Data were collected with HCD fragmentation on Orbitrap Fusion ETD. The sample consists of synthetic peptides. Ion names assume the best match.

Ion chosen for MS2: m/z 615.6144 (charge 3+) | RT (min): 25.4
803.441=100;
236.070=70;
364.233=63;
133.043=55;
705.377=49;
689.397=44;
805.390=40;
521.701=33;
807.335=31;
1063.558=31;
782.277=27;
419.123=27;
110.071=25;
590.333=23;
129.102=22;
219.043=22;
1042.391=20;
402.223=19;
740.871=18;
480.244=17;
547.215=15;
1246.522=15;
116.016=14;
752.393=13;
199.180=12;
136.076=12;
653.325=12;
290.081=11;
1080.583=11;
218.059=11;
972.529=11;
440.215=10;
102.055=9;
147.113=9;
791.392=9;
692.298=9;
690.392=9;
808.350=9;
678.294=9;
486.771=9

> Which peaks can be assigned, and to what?
236.070 -> y2, 782.277 -> y6, 1042.391 -> y8, 521.701 -> y8 2+, 364.233 -> b3, 590.333 -> b5, 689.397 -> b6, 803.441 -> b7, 402.223 -> b7 2+, 1063.558 -> b9, 740.871 -> b12 2+, 805.390 -> b13 2+, 218.059 -> y2-H2O, 199.180 -> a2, 290.081 -> C(+57.02)E internal, 419.123 -> C(+57.02)EE internal, 440.215 -> PEVN internal, 547.215 -> KC(+57.02)EE internal, 678.294 -> PYKC(+57.02)E internal, 807.335 -> PYKC(+57.02)EE internal, 102.055 -> immonium E, 110.071 -> immonium H, 133.043 -> immonium C(cam), 136.076 -> immonium Y, 690.392 -> b6 isotope, 808.350 -> PYKC(+57.02)EE internal isotope

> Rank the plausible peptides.
IIHPEVNPYKC(+57.02)EEC(+57.02)G [confident, 99%]

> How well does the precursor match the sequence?
The calculated m/z equals 615.6150; accordingly, the error equals -1.0 ppm.

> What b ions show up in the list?
b3, b5, b6, b7, b9, b12 and b13.

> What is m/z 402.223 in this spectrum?
The ion b7 2+ accounts for m/z 402.223: the first 7 residues (IIHPEVN), charge 2+.